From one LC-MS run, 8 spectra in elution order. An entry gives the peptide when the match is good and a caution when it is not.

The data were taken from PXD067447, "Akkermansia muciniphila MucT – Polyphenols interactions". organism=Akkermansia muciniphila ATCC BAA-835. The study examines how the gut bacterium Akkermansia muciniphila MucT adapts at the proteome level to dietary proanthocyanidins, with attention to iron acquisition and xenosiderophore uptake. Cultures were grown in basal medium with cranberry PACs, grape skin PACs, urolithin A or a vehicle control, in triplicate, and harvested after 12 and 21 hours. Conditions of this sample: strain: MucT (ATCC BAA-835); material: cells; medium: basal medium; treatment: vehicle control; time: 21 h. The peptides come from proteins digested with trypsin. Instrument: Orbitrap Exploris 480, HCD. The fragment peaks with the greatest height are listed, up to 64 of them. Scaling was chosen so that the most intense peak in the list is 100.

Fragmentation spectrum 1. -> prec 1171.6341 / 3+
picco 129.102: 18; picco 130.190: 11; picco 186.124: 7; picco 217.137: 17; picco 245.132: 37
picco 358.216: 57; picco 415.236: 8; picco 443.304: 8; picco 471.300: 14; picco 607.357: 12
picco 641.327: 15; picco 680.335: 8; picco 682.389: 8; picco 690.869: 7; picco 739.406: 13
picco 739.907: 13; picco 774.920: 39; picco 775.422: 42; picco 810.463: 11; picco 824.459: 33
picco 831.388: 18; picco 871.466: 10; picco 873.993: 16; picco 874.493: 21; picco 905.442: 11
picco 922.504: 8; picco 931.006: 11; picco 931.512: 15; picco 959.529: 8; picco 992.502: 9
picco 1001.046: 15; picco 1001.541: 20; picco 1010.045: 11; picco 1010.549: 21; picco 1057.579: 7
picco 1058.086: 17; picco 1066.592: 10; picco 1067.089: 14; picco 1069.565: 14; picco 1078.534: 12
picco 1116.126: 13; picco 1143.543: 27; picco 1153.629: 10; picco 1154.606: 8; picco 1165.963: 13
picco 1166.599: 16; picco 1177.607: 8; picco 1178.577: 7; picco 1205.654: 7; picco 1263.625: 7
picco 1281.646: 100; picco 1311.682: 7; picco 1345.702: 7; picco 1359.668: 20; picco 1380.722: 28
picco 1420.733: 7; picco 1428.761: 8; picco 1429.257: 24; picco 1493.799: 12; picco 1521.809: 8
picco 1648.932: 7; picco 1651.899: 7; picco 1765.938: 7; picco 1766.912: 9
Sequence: MLLIGKPAPHFSANAVVNGTIVPDFSLDQFKGK via the M+1 peak (highly likely) or MLLIGKPAPHFSANAVVN[Deamidated]GTIVPDFSLDQFKGK (less likely)
The 1 Da shift has two readings: isotope or deamidation.
Modifications: none
Chemical formula: C162H255N41O44S
Intensity explained: 76%
Cleavages seen: 17 of 32
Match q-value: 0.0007
Neutral mass: 3511.880 Da (M+1 peak)
Residues the ladder does not order: M1-L2, G5-K6, P7-A13, P23-D24, S26-D28, Q29-K33
Peak annotations (top candidate): {"129.102": "y1-H2O+", "186.124": "y2-H2O+", "217.137": "a2+", "245.132": "b2+", "358.216": "b3+", "443.304": "a4+", "471.300": "b4+", "607.357": "y5+", "641.327": "y11++", "682.389": "b13++", "690.869": "y12++", "739.406": "b14++", "739.907": "b14++ iso1", "774.920": "b15++", "775.422": "b15++ iso1", "824.459": "b16++", "873.993": "b17++", "874.493": "b17++ iso1", "922.504": "y8+", "931.006": "b18++", "931.512": "b18++ iso1", "959.529": "b19++", "1001.046": "b20-H2O++", "1001.541": "b20-NH3++", "1010.045": "b20++", "1010.549": "b20++ iso1", "1057.579": "b21-H2O++", "1058.086": "b21-NH3++", "1066.592": "b21++", "1067.089": "b21++ iso1", "1069.565": "y9+", "1116.126": "b22++", "1166.599": "y10-H2O+", "1263.625": "y11-H2O+", "1281.646": "y11+", "1380.722": "y12+", "1428.761": "y27++", "1429.257": "y27++ iso1", "1493.799": "y13+", "1651.899": "y15+", "1765.938": "y16+"}

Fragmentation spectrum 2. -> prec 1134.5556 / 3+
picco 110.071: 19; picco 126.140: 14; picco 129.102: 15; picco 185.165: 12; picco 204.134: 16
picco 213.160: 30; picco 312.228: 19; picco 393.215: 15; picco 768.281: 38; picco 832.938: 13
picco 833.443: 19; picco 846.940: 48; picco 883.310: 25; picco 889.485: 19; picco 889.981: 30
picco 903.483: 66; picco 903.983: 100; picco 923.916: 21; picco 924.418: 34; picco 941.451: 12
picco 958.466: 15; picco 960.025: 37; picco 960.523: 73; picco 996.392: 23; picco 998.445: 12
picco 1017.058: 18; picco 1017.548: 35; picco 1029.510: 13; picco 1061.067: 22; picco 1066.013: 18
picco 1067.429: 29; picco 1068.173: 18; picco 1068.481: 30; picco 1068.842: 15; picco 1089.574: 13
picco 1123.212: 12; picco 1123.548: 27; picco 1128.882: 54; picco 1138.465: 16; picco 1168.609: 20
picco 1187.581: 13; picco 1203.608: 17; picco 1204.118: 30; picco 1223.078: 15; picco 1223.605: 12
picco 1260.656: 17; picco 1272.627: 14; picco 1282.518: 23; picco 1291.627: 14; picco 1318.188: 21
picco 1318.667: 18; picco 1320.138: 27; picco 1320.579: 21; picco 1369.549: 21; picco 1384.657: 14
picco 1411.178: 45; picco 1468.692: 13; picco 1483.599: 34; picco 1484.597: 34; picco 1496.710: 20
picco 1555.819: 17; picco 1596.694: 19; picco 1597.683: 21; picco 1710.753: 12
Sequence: VTGYTLEGHAKDGIIHLINSGSAALDGCM[Oxidation]ACT[Dehydrated]GK (less likely)
Neutral mass: 3400.645 Da
Peak annotations: {"110.071": "imm H", "129.102": "y1-H2O+", "204.134": "y2+", "768.281": "y8+", "846.940": "b16++", "883.310": "y9+", "903.483": "b17++", "903.983": "b17++ iso1", "923.916": "y19++", "924.418": "y19++ iso1", "958.466": "b9+", "960.025": "b18++", "960.523": "b18++ iso1", "996.392": "y10+", "1017.058": "b19++", "1029.510": "b10+", "1067.429": "y11+", "1128.882": "precursor-NH3+++", "1138.465": "y12+", "1203.608": "b24++", "1204.118": "b24++ iso1", "1272.627": "b12+", "1282.518": "y14+", "1369.549": "y15+", "1483.599": "y16+", "1484.597": "y16+ iso1", "1555.819": "b15+", "1596.694": "y17+"}

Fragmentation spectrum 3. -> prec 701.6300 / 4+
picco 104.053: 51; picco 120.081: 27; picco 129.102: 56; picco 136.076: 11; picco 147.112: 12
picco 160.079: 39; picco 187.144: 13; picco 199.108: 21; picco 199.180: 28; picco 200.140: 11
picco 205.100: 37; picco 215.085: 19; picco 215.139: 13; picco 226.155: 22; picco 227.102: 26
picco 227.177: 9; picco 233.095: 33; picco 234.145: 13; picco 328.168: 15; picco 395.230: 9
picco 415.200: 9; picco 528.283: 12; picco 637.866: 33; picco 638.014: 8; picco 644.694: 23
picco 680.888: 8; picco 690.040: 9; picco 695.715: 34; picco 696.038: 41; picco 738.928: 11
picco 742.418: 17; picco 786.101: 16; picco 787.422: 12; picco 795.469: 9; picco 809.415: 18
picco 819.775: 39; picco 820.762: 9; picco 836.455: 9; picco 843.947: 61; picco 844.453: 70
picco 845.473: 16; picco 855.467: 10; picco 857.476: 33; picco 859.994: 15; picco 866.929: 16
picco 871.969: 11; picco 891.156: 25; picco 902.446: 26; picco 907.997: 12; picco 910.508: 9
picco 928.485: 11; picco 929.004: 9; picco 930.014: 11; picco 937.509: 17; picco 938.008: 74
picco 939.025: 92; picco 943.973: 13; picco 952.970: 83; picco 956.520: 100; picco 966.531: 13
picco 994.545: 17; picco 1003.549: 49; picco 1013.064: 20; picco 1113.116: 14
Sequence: MTLTMSLLPKPGEEPRPPVTVFFSK via the M+1 peak (almost certain)
Modifications: none
Chemical formula: C129H208N30O35S2
Intensity explained: 57%
Cleavages seen: 13 of 24
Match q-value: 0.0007
Neutral mass: 2802.491 Da (M+1 peak)
Residues the ladder does not order: S6-L7, P11-E14, P15-V21
Peak annotations: {"104.053": "imm M", "120.081": "imm F", "129.102": "y1-H2O+", "147.112": "y1+", "187.144": "internal TL-CO", "199.108": "internal EP-CO", "199.180": "internal LL-CO", "205.100": "a2+", "215.085": "b2-H2O+", "215.139": "internal TL", "226.155": "internal PK", "227.102": "internal EP", "227.177": "internal LL", "233.095": "b2+", "234.145": "y2+", "328.168": "b3-H2O+", "395.230": "internal PPVT", "528.283": "y4+", "637.866": "y11++", "638.014": "y17+++", "742.418": "y20+++", "786.101": "y21+++", "819.775": "y22+++", "843.947": "y15++", "844.453": "y15++ iso1", "857.476": "y23+++", "891.156": "y24+++", "907.997": "y16++", "956.520": "y17++", "1003.549": "y9-H2O+", "1013.064": "y18++", "1113.116": "y20++"}

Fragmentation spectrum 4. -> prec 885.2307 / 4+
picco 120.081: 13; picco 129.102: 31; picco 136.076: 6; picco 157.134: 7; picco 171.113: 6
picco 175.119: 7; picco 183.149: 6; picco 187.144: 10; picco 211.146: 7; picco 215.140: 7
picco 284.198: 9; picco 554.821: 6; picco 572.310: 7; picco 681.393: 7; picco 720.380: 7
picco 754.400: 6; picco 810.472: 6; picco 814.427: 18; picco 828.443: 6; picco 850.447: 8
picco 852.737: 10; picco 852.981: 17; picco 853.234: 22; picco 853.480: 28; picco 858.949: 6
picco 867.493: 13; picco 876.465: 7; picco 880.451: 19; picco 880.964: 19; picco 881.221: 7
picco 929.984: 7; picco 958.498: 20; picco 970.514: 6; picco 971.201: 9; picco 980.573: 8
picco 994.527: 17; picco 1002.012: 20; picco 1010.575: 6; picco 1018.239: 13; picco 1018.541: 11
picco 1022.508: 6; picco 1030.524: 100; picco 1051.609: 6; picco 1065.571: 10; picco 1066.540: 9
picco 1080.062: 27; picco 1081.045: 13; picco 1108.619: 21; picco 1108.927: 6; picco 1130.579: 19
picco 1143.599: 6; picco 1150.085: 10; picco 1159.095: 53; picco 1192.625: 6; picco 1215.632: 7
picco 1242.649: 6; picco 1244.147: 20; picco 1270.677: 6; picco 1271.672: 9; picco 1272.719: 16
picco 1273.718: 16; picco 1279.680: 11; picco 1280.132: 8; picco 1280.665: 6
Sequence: TEKPIQLGLAGLGTVGSGVYETLC[Propionamide]RNHALLEAR (less likely)
Neutral mass: 3536.894 Da
Peak annotations: {"136.076": "imm Y", "171.113": "internal LG", "175.119": "y1+", "183.149": "internal PI-CO", "187.144": "internal TL-CO", "211.146": "internal PI", "215.140": "internal TL", "284.198": "internal LGL", "554.821": "b11++", "681.393": "b14-H2O++", "720.380": "y19+++", "810.472": "b7+", "867.493": "b8+", "880.451": "y14++", "880.964": "precursor-NH3++++", "881.221": "precursor-NH3++++ iso1", "929.984": "y15++", "958.498": "y16++", "980.573": "b9+", "1002.012": "y17++", "1030.524": "y18++", "1051.609": "b10+", "1080.062": "y19++", "1108.619": "b11+", "1130.579": "y20++", "1150.085": "y21-H2O++", "1159.095": "y21++", "1215.632": "y22++", "1244.147": "y23++", "1270.677": "y24-H2O++", "1279.680": "y24++"}

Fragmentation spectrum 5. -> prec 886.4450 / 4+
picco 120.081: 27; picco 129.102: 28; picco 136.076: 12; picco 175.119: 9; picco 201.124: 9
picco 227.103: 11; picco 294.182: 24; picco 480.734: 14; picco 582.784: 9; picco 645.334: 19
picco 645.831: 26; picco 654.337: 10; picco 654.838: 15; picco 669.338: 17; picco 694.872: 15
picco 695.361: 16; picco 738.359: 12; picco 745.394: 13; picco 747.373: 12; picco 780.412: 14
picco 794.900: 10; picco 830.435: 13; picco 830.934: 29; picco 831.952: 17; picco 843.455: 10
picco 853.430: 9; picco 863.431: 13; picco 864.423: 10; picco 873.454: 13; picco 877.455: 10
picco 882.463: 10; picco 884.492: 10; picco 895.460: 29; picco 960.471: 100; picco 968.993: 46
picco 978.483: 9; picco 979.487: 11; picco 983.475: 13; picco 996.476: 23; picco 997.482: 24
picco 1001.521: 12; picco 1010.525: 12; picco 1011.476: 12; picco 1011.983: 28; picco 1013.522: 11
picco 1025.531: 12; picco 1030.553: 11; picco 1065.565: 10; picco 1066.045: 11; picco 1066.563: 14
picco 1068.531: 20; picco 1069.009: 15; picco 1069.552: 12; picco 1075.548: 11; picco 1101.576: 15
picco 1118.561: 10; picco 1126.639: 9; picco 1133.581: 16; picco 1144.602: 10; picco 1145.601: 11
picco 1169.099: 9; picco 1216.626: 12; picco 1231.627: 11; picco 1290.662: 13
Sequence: LAAEHFPETPLTVIGEMTAETASALPPGYRHFS via the M+2 peak (highly likely)
Modifications: none
Chemical formula: C160H242N40O49S
Intensity explained: 40%
Cleavages seen: 9 of 32
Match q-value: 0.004
Neutral mass: 3541.751 Da (M+2 peak)
Residues the ladder does not order: L1-F6, P7-T9, P10-T12, V13-I14, G15-E16, M17-A22, A24-L25, P27-S33
Peak annotations: {"120.081": "imm F", "136.076": "imm Y", "480.734": "y8++", "645.334": "b12-H2O++", "645.831": "b12-H2O++ iso1", "654.337": "b12++", "654.838": "b12++ iso1", "669.338": "b6+", "694.872": "b13-H2O++", "853.430": "b16++", "863.431": "y7+", "960.471": "y8+", "978.483": "b9-H2O+", "979.487": "b9-H2O+ iso1", "996.476": "b9+", "997.482": "b9+ iso1", "1011.476": "y19++", "1011.983": "y19++ iso1", "1144.602": "y10+", "1145.601": "y10+ iso1", "1231.627": "y11+"}

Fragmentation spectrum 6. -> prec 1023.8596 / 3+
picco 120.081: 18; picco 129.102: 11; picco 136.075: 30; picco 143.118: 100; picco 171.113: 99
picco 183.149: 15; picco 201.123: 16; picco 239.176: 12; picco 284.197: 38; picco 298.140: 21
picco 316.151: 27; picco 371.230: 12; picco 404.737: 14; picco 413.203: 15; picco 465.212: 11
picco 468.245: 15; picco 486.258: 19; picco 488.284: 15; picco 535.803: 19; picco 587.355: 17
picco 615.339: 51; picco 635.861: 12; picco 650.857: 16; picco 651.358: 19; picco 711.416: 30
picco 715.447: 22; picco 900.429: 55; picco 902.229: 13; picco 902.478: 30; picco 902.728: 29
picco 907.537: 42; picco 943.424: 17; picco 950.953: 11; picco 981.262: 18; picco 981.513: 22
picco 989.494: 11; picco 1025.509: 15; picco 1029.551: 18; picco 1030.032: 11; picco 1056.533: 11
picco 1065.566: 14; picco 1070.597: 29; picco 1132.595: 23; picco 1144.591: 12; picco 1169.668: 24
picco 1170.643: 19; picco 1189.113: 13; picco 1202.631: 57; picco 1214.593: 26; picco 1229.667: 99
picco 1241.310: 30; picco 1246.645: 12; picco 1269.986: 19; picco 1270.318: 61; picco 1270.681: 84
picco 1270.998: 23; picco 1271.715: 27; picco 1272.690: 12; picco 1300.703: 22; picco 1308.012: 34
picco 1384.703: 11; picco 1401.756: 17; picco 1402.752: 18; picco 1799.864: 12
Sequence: GVRLDGLPVYVTPGSC[Propionamide]GLGTLSMFLNTCK (less likely)
Neutral mass: 3068.557 Da
Peak annotations: {"120.081": "imm F", "129.102": "a2+", "136.075": "imm Y", "404.737": "b8++", "465.212": "y4+", "535.803": "b10++", "635.861": "b12++", "711.416": "b7+", "900.429": "y17++", "907.537": "b9+", "950.953": "y18++", "1056.533": "y9+", "1070.597": "b10+", "1169.668": "b11+", "1214.593": "y11+", "1246.645": "b24++", "1384.703": "y13+", "1799.864": "y17+"}

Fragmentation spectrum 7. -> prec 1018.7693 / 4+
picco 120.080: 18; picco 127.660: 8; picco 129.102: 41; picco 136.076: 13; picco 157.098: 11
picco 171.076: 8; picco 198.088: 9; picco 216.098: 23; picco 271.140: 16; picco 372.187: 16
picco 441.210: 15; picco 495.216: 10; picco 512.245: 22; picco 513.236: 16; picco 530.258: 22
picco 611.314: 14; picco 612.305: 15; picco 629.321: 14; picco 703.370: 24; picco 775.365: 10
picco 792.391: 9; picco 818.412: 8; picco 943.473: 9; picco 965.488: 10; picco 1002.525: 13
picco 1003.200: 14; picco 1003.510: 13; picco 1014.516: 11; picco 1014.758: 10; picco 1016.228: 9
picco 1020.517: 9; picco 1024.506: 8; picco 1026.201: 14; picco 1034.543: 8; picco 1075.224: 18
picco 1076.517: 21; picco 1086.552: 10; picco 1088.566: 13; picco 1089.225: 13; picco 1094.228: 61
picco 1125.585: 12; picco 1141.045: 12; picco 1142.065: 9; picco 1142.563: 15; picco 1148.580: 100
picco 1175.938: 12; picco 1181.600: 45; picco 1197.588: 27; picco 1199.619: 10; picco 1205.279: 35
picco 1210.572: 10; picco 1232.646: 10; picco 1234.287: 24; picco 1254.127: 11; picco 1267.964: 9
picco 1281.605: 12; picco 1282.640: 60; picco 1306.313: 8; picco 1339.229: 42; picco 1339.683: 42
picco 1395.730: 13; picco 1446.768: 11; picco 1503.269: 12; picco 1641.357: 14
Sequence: GVNTSAVYGFANTLLGILEHERPTHIAAC[Propionamide]FDTSAPTAR (more likely than not)
Neutral mass: 4071.048 Da
Peak annotations: {"120.080": "imm F", "129.102": "a2+", "136.076": "imm Y", "157.098": "b2+", "198.088": "internal NT-H2O", "216.098": "internal NT", "271.140": "b3+", "372.187": "b4+", "441.210": "b5-H2O+", "512.245": "b6-H2O+", "513.236": "b6-NH3+", "530.258": "b6+", "611.314": "b7-H2O+", "612.305": "b7-NH3+", "629.321": "b7+", "703.370": "y7+", "775.365": "b8-NH3+", "792.391": "b8+", "818.412": "y8+", "943.473": "y17++", "965.488": "y9+", "1002.525": "y27+++", "1014.516": "precursor-NH3++++", "1014.758": "precursor-NH3++++ iso1", "1020.517": "b20-H2O++", "1026.201": "y28+++", "1075.224": "y29+++", "1076.517": "y19++", "1094.228": "y30+++", "1141.045": "y20++", "1148.580": "y31+++", "1181.600": "y32+++", "1197.588": "y21++", "1205.279": "y33+++", "1210.572": "y11+", "1234.287": "y34+++", "1254.127": "y22++", "1267.964": "y35+++", "1281.605": "y12+", "1282.640": "y23++", "1339.683": "b25++", "1395.730": "y25++", "1503.269": "y27++"}

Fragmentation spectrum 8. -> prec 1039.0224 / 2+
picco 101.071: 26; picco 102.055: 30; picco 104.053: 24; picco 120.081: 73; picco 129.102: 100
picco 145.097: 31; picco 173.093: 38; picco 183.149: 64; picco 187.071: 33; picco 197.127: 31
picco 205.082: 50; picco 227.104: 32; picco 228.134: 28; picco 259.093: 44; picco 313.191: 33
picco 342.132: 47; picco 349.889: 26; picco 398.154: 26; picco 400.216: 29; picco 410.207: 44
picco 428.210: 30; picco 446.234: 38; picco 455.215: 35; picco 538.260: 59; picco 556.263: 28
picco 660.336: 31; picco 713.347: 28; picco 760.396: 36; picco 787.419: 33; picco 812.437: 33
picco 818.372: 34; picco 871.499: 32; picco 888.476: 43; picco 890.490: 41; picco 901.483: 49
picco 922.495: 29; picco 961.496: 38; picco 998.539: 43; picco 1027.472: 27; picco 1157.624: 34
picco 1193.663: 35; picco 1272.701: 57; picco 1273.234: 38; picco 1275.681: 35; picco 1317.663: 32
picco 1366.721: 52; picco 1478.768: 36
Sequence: EGIAAFAVAAILMPEDLTM[Oxidation]P via the M+1 peak (about even) or EGIAAFAVAAILM[Oxidation]PEDLTMP via the M+1 peak (less likely)
The peaks do not settle the modification site.
Neutral mass: 2076.030 Da (M+1 peak)
Peak annotations (top candidate): {"102.055": "a1+", "104.053": "imm M", "120.081": "imm F", "187.071": "b2+", "660.336": "b7+", "812.437": "b9-H2O+", "818.372": "y7+", "901.483": "b10+", "1317.663": "y12+"}